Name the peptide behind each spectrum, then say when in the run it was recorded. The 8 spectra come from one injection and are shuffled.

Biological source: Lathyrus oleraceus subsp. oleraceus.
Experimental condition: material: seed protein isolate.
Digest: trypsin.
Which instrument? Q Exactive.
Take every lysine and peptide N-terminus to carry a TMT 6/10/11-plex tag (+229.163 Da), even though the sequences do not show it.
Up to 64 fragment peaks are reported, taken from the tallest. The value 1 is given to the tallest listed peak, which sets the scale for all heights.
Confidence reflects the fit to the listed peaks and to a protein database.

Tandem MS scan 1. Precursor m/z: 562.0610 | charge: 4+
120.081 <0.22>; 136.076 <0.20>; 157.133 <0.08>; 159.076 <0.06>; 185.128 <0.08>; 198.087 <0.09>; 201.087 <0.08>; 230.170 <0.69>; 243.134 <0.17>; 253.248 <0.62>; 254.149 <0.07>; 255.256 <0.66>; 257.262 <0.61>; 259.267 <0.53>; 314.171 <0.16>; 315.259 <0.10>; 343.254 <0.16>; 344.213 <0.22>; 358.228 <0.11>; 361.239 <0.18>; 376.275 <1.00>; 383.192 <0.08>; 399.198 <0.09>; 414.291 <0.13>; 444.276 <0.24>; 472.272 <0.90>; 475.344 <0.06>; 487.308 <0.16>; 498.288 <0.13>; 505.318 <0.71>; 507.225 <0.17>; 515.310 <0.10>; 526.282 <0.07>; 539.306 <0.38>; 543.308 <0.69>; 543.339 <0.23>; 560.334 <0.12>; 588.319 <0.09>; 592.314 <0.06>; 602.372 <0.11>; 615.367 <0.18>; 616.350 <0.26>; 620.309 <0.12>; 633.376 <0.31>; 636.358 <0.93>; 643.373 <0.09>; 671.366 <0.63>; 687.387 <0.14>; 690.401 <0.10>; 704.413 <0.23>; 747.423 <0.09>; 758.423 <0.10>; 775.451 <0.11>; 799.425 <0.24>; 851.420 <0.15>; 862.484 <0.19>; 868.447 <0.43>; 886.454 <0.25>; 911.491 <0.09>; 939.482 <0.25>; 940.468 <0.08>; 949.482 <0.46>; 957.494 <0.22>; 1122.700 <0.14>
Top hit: NQAQQSALEALSAAQEK, probability 99%
Fragment assignments:
* 157.133 = int. AL-CO
* 159.076 = int. SA
* 185.128 = int. AL
* 201.087 = int. EA
* 230.170 = intact tag
* 243.134 = int. LE
* 314.171 = int. ALE
* 344.213 = b1
* 376.275 = y1
* 444.276 = a2
* 472.272 = b2
* 487.308 = y2-H2O
* 505.318 = y2
* 515.310 = a3
* 526.282 = b3-NH3
* 543.308 = b3
* 615.367 = y3-H2O
* 616.350 = y3-NH3
* 633.376 = y3
* 636.358 = y10-NH3++
* 643.373 = a4
* 671.366 = b4
* 687.387 = y4-NH3
* 704.413 = y4
* 758.423 = y5-NH3
* 775.451 = y5
* 799.425 = b5
* 862.484 = y6
* 868.447 = b6-H2O
* 886.454 = b6
* 939.482 = b7-H2O
* 940.468 = b7-NH3
* 957.494 = b7
RT (min): 56.2

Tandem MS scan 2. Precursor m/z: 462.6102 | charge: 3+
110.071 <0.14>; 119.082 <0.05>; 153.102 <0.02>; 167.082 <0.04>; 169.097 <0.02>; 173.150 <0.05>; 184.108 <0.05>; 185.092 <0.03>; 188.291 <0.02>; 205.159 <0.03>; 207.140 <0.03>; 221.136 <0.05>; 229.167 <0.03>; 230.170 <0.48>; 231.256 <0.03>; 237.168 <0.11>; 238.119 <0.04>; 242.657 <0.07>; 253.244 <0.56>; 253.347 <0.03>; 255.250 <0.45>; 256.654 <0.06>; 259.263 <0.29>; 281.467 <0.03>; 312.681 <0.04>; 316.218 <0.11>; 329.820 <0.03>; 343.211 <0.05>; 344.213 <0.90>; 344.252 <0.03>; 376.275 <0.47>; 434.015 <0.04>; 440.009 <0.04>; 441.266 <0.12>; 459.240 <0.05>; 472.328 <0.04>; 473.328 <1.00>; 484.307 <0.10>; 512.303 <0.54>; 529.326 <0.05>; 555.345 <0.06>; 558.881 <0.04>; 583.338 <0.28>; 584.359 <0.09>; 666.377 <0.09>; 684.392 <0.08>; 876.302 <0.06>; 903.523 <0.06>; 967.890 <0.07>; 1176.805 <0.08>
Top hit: NPAATTQPK, probability 99%
Fragment assignments:
* 169.097 = int. PA
* 230.170 = intact tag
* 237.168 = y2++
* 316.218 = a1
* 343.211 = y4-NH3++
* 344.213 = b1
* 376.275 = y1
* 441.266 = b2
* 473.328 = y2
* 484.307 = a3
* 512.303 = b3
* 555.345 = a4
* 583.338 = b4
* 584.359 = y3-NH3
* 666.377 = b5-H2O
* 684.392 = b5
RT (min): 27.8

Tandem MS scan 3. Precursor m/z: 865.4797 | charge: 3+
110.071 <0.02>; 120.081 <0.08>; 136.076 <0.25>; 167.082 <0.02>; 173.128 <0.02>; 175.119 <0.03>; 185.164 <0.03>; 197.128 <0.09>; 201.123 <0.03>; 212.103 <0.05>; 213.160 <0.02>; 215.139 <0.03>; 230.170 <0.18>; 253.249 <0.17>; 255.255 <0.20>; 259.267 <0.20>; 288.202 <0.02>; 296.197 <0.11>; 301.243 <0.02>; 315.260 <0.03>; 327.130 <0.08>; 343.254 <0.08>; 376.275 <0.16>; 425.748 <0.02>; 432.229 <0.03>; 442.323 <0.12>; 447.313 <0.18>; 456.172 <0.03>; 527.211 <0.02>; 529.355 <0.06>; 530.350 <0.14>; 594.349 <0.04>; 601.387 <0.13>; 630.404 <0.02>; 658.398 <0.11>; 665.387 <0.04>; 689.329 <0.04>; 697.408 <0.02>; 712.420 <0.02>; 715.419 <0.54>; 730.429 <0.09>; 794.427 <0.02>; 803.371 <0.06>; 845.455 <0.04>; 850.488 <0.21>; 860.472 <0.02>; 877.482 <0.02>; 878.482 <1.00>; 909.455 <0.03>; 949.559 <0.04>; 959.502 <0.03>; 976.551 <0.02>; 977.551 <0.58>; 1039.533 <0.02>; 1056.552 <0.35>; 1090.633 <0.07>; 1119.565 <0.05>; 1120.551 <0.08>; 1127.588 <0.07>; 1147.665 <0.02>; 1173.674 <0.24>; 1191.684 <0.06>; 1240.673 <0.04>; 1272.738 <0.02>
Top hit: LVSEGYVLTVLAPNDEAM(+15.99)AK, probability 99%
Fragment assignments:
* 136.076 = Imm-Y
* 173.128 = int. TV-CO
* 185.164 = int. VL-CO
* 197.128 = int. LT-H2O
* 201.123 = int. TV
* 212.103 = int. PN
* 213.160 = int. VL
* 215.139 = int. LT
* 230.170 = intact tag
* 315.260 = a1
* 327.130 = int. PND
* 343.254 = b1
* 376.275 = y1
* 442.323 = b2
* 447.313 = y2
* 456.172 = int. PNDE
* 527.211 = int. PNDEA
* 529.355 = b3
* 530.350 = y3-CH4SO
* 594.349 = y3
* 601.387 = y4-CH4SO
* 630.404 = a4
* 658.398 = b4
* 665.387 = y4
* 697.408 = b5-H2O
* 715.419 = b5
* 730.429 = y5-CH4SO
* 794.427 = y5
* 845.455 = y6-CH4SO
* 850.488 = a6
* 860.472 = b6-H2O
* 878.482 = b6
* 909.455 = y6
* 949.559 = a7
* 959.502 = y7-CH4SO
* 977.551 = b7
* 1056.552 = y8-CH4SO
* 1090.633 = b8
* 1120.551 = y8
* 1127.588 = y9-CH4SO
* 1173.674 = b9-H2O
* 1191.684 = b9
* 1240.673 = y10-CH4SO
* 1272.738 = b10-H2O
RT (min): 78.4

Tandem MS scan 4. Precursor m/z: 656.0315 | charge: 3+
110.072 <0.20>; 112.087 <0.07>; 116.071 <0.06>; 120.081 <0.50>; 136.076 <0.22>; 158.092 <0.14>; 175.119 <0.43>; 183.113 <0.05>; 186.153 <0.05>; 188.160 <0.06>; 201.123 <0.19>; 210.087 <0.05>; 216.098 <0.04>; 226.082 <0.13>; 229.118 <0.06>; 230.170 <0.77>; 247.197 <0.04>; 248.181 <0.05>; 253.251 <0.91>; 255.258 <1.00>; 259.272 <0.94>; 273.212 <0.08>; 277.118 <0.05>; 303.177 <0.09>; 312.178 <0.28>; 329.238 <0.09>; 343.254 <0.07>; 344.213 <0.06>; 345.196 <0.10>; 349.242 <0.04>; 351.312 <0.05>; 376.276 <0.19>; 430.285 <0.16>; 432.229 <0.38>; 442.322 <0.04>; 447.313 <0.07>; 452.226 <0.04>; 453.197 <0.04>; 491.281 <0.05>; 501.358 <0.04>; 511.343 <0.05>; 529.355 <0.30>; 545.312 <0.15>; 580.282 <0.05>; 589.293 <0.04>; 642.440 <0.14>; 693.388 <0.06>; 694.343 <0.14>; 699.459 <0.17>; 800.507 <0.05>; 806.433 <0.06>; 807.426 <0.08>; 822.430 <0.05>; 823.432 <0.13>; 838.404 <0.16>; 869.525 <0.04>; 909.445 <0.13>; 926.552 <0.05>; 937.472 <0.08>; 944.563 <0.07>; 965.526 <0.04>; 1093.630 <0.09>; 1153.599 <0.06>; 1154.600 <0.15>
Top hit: VTVLGTSGLAGSYVEQR, probability 99%
Fragment assignments:
* 112.087 = Imm-R-NH3
* 136.076 = Imm-Y
* 158.092 = y1-NH3
* 175.119 = y1
* 216.098 = int. AGS
* 230.170 = intact tag
* 303.177 = y2
* 329.238 = b1
* 430.285 = b2
* 501.358 = a3
* 511.343 = b3-H2O
* 529.355 = b3
* 642.440 = b4
* 694.343 = y5
* 699.459 = b5
* 800.507 = b6
* 838.404 = y7
* 869.525 = b7-H2O
* 909.445 = y8
* 926.552 = b8-H2O
* 944.563 = b8
RT (min): 60.2

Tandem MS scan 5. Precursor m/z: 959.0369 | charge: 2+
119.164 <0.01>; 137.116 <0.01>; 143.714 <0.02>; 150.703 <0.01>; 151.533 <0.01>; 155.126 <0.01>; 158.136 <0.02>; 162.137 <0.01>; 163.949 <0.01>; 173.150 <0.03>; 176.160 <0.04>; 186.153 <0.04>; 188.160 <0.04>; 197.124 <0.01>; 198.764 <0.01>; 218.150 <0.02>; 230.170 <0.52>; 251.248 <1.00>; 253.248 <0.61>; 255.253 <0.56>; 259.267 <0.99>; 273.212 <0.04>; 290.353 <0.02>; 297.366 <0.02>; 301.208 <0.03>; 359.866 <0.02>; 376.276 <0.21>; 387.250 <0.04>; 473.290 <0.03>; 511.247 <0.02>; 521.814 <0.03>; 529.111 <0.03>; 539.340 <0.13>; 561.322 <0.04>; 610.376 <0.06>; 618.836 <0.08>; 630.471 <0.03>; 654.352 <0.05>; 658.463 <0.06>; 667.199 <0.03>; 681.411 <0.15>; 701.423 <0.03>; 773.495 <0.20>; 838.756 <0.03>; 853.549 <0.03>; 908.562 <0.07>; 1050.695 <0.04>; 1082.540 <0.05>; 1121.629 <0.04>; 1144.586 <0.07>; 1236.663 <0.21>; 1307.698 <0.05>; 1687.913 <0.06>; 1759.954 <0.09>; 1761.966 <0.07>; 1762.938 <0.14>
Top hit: AKDYANDAAYK, probability 99%
Fragment assignments:
* 230.170 = intact tag
* 273.212 = a1
* 301.208 = b1
* 376.276 = y1
* 539.340 = y2
* 561.322 = b6++
* 610.376 = y3
* 618.836 = b7++
* 630.471 = a2
* 654.352 = b8++
* 658.463 = b2
* 681.411 = y4
* 773.495 = b3
* 1121.629 = b6
* 1144.586 = y8
* 1236.663 = b7
* 1307.698 = b8
RT (min): 36.7

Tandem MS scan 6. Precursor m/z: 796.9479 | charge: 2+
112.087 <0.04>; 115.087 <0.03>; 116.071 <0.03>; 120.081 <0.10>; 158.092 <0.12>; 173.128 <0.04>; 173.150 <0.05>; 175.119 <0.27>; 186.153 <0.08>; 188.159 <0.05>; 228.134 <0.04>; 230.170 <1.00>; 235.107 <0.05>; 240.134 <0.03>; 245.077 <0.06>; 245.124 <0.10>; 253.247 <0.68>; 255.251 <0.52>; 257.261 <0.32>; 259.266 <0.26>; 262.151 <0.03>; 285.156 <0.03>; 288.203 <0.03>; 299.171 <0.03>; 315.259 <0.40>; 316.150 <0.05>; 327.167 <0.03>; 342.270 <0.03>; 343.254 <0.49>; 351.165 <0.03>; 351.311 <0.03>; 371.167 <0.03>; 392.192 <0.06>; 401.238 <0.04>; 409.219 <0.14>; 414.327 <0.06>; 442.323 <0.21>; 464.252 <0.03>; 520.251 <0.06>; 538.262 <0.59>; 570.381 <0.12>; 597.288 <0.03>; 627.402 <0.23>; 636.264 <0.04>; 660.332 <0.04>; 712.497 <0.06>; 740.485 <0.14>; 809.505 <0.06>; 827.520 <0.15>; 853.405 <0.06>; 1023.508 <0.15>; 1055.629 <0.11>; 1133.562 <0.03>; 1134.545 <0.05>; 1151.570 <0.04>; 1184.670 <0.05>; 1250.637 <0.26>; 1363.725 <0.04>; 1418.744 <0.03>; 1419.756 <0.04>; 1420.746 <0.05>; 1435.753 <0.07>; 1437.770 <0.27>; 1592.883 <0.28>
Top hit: IVQGLSIDEFSR, probability 99%
Fragment assignments:
* 112.087 = Imm-R-NH3
* 120.081 = Imm-F
* 158.092 = y1-NH3
* 175.119 = y1
* 228.134 = int. VQ
* 230.170 = intact tag
* 235.107 = int. FS
* 245.077 = int. DE
* 245.124 = y2-NH3
* 262.151 = y2
* 285.156 = int. VQG
* 299.171 = int. QGL
* 315.259 = a1
* 316.150 = int. SID
* 343.254 = b1
* 392.192 = y3-NH3
* 409.219 = y3
* 414.327 = a2
* 442.323 = b2
* 520.251 = y4-H2O
* 538.262 = y4
* 570.381 = b3
* 627.402 = b4
* 636.264 = y5-NH3
* 740.485 = b5
* 809.505 = b6-H2O
* 827.520 = b6
* 853.405 = y7
* 1023.508 = y9
* 1055.629 = b8
* 1133.562 = y10-H2O
* 1134.545 = y10-NH3
* 1151.570 = y10
* 1184.670 = b9
* 1250.637 = y11
* 1592.883 = prec
RT (min): 66.1

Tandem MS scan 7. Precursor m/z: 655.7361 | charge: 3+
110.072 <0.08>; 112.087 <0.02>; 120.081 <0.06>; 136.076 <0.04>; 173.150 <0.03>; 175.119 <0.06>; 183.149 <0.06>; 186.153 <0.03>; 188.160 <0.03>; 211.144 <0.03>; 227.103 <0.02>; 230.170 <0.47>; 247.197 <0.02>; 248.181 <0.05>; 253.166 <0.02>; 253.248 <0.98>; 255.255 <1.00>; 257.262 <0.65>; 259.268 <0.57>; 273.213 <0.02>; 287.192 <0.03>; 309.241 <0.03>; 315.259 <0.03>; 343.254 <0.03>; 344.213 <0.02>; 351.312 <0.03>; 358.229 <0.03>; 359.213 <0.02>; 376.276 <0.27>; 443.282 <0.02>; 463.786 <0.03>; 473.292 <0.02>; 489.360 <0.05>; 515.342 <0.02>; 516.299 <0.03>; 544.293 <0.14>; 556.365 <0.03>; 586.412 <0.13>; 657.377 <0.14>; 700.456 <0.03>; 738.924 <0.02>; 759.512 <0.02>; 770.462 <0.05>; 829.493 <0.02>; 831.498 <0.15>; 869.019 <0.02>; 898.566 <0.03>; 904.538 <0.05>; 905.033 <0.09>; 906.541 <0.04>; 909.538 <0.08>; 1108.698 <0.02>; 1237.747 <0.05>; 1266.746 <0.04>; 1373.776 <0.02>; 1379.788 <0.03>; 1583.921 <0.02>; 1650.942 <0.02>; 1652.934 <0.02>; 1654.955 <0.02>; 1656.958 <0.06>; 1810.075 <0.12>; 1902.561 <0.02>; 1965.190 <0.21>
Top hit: GQEIIRPIENPIK, probability 99%
Fragment assignments:
* 112.087 = Imm-R-NH3
* 230.170 = intact tag
* 287.192 = b1
* 376.276 = y1
* 463.786 = b6++
* 489.360 = y2
* 516.299 = a3
* 544.293 = b3
* 586.412 = y3
* 657.377 = b4
* 700.456 = y4
* 738.924 = b11++
* 770.462 = b5
* 829.493 = y5
* 831.498 = y12-NH3++
* 909.538 = b6-NH3
* 1379.788 = b10
* 1965.190 = prec
RT (min): 50.4

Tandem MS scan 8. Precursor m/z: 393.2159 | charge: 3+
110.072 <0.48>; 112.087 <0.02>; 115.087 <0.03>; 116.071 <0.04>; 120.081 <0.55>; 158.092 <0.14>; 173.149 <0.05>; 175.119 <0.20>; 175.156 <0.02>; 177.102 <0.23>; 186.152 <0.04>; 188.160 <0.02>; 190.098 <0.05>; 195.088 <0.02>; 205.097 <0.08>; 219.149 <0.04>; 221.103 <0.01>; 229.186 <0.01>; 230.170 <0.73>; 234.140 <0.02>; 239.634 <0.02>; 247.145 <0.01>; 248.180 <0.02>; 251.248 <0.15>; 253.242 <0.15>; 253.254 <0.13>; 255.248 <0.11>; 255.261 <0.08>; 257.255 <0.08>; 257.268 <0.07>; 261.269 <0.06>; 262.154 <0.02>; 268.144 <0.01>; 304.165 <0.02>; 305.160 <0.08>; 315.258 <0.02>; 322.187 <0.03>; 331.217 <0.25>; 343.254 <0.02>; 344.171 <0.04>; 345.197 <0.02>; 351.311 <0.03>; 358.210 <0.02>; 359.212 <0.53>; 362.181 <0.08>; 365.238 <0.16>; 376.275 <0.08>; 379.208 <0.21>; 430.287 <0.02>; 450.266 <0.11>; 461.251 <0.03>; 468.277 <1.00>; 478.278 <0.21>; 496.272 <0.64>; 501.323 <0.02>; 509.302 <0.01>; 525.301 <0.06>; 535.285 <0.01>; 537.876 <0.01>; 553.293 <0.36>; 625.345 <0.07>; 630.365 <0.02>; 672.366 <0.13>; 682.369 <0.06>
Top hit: EHGFVGFR, probability 99%
Fragment assignments:
* 110.072 = Imm-H
* 112.087 = Imm-R-NH3
* 120.081 = Imm-F
* 158.092 = y1-NH3
* 175.119 = y1
* 177.102 = int. GF-CO
* 195.088 = int. HG
* 205.097 = int. GF
* 219.149 = int. FV-CO
* 230.170 = intact tag
* 239.634 = b2-H2O++
* 247.145 = int. FV
* 268.144 = b3-H2O++
* 304.165 = int. GFV
* 305.160 = y2-NH3
* 322.187 = y2
* 331.217 = a1
* 359.212 = b1
* 362.181 = y3-NH3
* 379.208 = y3
* 461.251 = y4-NH3
* 468.277 = a2
* 478.278 = y4
* 496.272 = b2
* 525.301 = a3
* 535.285 = b3-H2O
* 553.293 = b3
* 625.345 = y5
* 682.369 = y6
RT (min): 33.0